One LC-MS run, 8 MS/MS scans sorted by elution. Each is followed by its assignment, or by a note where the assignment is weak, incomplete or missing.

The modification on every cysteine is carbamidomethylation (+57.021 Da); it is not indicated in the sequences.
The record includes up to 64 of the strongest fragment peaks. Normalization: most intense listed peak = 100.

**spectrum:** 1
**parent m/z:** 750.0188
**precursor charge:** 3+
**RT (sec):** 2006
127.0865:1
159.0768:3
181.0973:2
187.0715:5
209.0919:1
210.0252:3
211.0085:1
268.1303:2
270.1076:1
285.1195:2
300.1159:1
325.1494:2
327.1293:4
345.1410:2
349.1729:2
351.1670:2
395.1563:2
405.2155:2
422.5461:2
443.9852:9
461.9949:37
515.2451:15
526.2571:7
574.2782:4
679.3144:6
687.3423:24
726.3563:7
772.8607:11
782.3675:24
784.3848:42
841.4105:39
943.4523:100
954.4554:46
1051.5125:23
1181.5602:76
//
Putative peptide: GETGPAGRP(ox)GEVGP(ox)P(ox)GPP(ox)GP(ox)AGEK (0.30) / GETGP(ox)AGRP(ox)GEVGPP(ox)GPP(ox)GP(ox)AGEK (0.10) / something unlisted (0.60)
These differ only in where the modification sits.
Neutral mass: 2247.035 Da
Marked peaks (top candidate):
574.28  y6
784.38  y8
841.41  y9
954.46  y10
187.07  b2
345.14  b4
726.36  b8
1181.56  b13
943.45  y20-H2O 2+
270.11  b3-H2O
327.13  b4-H2O
772.86  b17-NH3 2+
159.08  a2
268.13  internal P(ox)GP
325.15  internal GPP(ox)G

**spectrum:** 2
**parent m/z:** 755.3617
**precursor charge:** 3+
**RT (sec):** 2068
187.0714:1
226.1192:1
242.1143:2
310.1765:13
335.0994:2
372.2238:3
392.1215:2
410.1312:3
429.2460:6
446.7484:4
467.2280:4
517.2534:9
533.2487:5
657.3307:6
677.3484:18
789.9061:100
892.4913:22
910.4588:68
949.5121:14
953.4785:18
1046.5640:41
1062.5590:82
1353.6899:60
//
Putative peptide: GENGSP(ox)GAPGAP(ox)GHPGPP(ox)GPVGPAGK (0.15) / GENGSP(ox)GAPGAPGHP(ox)GPP(ox)GPVGPAGK (0.15) / something unlisted (0.70)
These differ only in where the modification sits.
Neutral mass: 2263.063 Da
Marked peaks (top candidate):
372.22  y4
429.25  y5
892.49  y10
446.75  y10 2+
949.51  y11
1046.56  y12
1353.69  y15
677.35  y15 2+
789.91  y18 2+
910.46  y21 2+
187.07  b2
226.12  internal GAP
242.11  internal P(ox)GA
467.23  internal P(ox)GAPGA
533.25  internal PGAP(ox)GH

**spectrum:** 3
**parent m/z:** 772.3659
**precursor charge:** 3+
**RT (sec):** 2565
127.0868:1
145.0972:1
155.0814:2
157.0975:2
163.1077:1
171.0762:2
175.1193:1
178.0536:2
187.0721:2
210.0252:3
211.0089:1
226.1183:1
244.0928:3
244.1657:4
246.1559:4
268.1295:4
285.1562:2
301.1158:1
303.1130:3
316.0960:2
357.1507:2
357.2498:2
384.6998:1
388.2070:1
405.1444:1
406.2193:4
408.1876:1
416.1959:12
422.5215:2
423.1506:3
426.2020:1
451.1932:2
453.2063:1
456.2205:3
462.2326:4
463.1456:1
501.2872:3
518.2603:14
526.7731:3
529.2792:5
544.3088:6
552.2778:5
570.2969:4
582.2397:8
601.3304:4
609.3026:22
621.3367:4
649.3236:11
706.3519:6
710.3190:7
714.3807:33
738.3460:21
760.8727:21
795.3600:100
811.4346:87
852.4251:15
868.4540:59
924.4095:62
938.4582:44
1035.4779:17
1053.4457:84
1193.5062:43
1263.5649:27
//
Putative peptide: GEGGPP(ox)GVAGPP(ox)GGSGP(ox)AGPP(ox)GP(ox)QGVK (0.35) / something unlisted (0.65)
Neutral mass: 2314.076 Da
Marked peaks:
544.31  y5
601.33  y6
714.38  y7
811.43  y8
406.22  y8 2+
868.45  y9
526.77  y11 2+
760.87  y17 2+
187.07  b2
244.09  b3
301.12  b4
738.35  b9
795.36  b10
1263.56  b16
518.26  y11-NH3 2+
127.09  internal GP-CO
155.08  internal GP
157.10  internal GV
171.08  internal P(ox)G
226.12  internal AGP
268.13  internal GPP(ox)
285.16  internal QGV

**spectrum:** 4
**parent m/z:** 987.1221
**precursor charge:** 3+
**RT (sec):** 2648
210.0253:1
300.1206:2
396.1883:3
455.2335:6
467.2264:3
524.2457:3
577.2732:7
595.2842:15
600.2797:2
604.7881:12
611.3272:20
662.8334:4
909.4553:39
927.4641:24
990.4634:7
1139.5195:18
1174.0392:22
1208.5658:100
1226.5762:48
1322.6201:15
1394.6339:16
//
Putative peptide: GPP(ox)GAAGAP(ox)GPQGFQGPAGEP(ox)GEP(ox)GQTGPAGAR (0.35) / something unlisted (0.65)
Neutral mass: 2958.344 Da
Marked peaks:
927.46  y10
1226.58  y13
396.19  b5
467.23  b6
524.25  b7
595.28  b8
990.46  b12
1322.62  b15
611.33  y7-H2O
909.46  y10-H2O
455.23  y10-H2O 2+
1208.57  y13-H2O
604.79  y13-H2O 2+
1394.63  y15-H2O
1174.04  y25-H2O 2+
577.27  b8-H2O
300.12  internal GEP(ox)
600.28  internal P(ox)GPQGF

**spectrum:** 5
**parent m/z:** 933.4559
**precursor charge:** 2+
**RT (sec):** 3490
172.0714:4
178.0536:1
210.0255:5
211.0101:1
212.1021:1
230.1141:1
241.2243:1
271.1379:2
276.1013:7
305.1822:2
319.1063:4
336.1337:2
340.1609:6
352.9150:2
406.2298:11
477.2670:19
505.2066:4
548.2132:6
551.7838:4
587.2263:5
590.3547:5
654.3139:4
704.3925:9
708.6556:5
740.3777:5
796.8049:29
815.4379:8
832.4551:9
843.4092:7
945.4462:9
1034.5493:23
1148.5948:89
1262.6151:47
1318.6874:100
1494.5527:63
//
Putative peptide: (carb)-GAM(ox)QTGLNTTQNIATGTK (0.80) / something unlisted (0.20)
Neutral mass: 1864.897 Da
Marked peaks:
305.18  y3
406.23  y4
477.27  y5
590.35  y6
704.39  y7
832.46  y8
1034.55  y10
1148.59  y11
1318.69  y13
172.07  b2
319.11  b3
548.21  b5
587.23  b6-H2O
212.10  internal QT-H2O
230.11  internal QT
276.10  internal M(ox)Q

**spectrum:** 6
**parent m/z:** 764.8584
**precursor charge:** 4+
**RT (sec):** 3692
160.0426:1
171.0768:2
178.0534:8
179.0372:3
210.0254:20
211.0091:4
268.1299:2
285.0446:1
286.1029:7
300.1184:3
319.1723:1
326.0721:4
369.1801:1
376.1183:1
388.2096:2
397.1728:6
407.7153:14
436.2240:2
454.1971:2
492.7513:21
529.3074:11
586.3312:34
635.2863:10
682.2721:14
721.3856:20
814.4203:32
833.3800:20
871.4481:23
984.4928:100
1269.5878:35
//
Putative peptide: GPQGLQGQQGGAGPTGPP(ox)GEP(ox)GDP(ox)GPMGPIGSR (0.35) / something unlisted (0.65)
Neutral mass: 3055.404 Da
Marked peaks:
319.17  y3
529.31  y5
586.33  y6
814.42  y8
407.72  y8 2+
871.45  y9
436.22  y9 2+
984.49  y10
492.75  y10 2+
1269.59  y13
833.38  y17 2+
171.08  internal P(ox)G
268.13  internal GPP(ox)
286.10  internal P(ox)GD
300.12  internal P(ox)GE
397.17  internal PP(ox)GE

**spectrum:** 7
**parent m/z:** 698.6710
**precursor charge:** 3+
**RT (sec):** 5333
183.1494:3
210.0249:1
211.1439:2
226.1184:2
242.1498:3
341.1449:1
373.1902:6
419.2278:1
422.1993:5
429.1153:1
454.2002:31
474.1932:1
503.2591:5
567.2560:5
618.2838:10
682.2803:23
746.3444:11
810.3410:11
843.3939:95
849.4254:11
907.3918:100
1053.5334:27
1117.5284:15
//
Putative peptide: IQMLSFAGEPLPQN(deam)SSM(ox)AR (0.85) / something unlisted (0.15)
Formula: C89H144N24O30S2; Theoretical neutral mass: 2092.9922 Da; Bond coverage: 7 of 18; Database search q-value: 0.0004; Neutral mass: 2092.991 Da
Marked peaks:
567.26  y5
682.28  y6
810.34  y7
907.39  y8
454.20  y8 2+
1117.53  y10
242.15  b2
373.19  b3
503.26  y5-CH4SO
618.28  y6-CH4SO
746.34  y7-CH4SO
843.39  y8-CH4SO
422.20  y8-CH4SO 2+
1053.53  y10-CH4SO
183.15  internal PL-CO
211.14  internal PL
226.12  internal PQ
341.14  internal PQN(deam)
419.23  internal LSFA

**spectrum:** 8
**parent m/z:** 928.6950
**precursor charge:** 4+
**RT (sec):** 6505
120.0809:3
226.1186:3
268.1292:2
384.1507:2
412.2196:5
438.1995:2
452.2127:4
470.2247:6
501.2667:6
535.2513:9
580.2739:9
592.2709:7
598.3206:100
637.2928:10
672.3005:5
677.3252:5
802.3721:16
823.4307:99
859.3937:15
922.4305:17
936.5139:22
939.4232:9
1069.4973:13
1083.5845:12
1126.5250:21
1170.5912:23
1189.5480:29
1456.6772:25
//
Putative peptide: TGDAGPVGPP(ox)GP(ox)PGP(ox)PGP(ox)PGPPSAGFDFSFLPQPPQEK (0.35) / something unlisted (0.65)
Neutral mass: 3710.751 Da
Marked peaks:
501.27  y4
598.32  y5
823.43  y7
412.22  y7 2+
936.51  y8
1083.58  y9
922.43  b11
1189.55  b14
1456.68  b17
384.15  b5-H2O
580.27  b7-H2O
637.29  b8-H2O
226.12  internal PQ
268.13  internal GPP(ox)
438.20  internal P(ox)GP(ox)PG
452.21  internal PPQE
535.25  internal PP(ox)GP(ox)PG
677.33  internal PQPPQE
120.08  F immonium

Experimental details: Sampled organism(s): Homo sapiens. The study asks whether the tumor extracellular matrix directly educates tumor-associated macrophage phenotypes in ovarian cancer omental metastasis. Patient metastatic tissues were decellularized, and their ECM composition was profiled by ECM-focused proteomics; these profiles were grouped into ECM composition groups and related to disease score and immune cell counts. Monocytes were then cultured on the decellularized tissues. The sample: clinical group: ovarian cancer metastasis; extract: ECM enrichment, urea solubilization, trypsin digest. Enzymatic digestion was performed using trypsin. Source instrument: Q Exactive.